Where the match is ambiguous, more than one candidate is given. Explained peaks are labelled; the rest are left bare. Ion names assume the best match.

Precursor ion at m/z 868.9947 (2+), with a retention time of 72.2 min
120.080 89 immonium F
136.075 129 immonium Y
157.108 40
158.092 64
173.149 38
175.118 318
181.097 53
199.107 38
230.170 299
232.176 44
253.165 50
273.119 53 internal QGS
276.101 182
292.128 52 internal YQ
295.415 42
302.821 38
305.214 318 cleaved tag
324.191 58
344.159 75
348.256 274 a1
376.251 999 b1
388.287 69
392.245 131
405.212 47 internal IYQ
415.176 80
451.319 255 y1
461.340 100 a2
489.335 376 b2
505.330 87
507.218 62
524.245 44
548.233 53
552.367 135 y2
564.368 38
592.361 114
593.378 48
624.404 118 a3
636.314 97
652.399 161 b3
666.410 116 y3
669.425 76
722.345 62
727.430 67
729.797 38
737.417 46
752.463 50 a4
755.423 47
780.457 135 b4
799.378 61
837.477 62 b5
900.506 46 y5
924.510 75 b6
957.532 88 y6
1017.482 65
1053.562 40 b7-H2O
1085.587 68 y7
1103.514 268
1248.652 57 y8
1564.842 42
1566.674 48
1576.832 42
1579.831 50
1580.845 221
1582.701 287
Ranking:
1) [TMTpro]-AIYQGSFNTK[TMTpro]	confident
Modified residues: a TMTpro tag on the N-terminus and a TMTpro tag on K10
Formula: C67[13C]14H127N15[15N]4O22
Monoisotopic mass: 1735.9754 Da
Mass error: -0.3 ppm
Share of listed intensity explained: 52%
Protein match: Collagen alpha-3(VI) chain (Col6a3, E9PWQ3)
Measured neutral mass: 1735.975 Da

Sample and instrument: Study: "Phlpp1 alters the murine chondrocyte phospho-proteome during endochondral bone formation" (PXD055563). The sample under study is from Mus musculus. Digestion protease: trypsin. The instrument in this experiment was Orbitrap Fusion Lumos.